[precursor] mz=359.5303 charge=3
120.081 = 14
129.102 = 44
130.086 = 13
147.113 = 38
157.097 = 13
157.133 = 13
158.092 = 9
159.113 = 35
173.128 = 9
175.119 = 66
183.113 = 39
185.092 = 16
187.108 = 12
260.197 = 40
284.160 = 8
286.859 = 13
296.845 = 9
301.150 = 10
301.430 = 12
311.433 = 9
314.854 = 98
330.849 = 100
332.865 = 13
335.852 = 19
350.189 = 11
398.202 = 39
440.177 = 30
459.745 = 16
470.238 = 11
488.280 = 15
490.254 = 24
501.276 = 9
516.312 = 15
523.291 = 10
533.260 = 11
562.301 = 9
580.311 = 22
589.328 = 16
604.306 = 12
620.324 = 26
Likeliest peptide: PSVNVGTM[Oxidation]KK - 99%
Modified residues: oxidation on M8
Chemical formula: C45H81N13O15S
Theoretical neutral mass: 1075.5696 Da
Mass error: -0.5 ppm
Matched intensity: 25%
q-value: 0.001
Measured neutral mass: 1075.569 Da
Cleavage: one end was not made by the enzyme
Order taken from the database: P1-S2, T7-K9
Annotation: 129.102 = y1-H2O, 130.086 = y1-NH3, 147.113 = y1, 157.097 = a2, 185.092 = b2, 284.160 = b3, 398.202 = b4, 516.312 = y5-CH4SO, 523.291 = y4, 562.301 = y5-H2O, 580.311 = y5

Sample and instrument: The sample material stems from Stylophora pistillata. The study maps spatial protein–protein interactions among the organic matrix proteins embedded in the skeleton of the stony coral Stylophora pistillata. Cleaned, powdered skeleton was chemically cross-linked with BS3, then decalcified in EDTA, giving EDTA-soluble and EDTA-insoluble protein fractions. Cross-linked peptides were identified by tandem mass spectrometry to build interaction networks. Experimental condition: material: skeleton (cleaned skeletal powder); treatment: BS3 cross-linking; extract: EDTA-insoluble skeletal organic matrix. The digestion used trypsin. Data acquired on Q Exactive HF.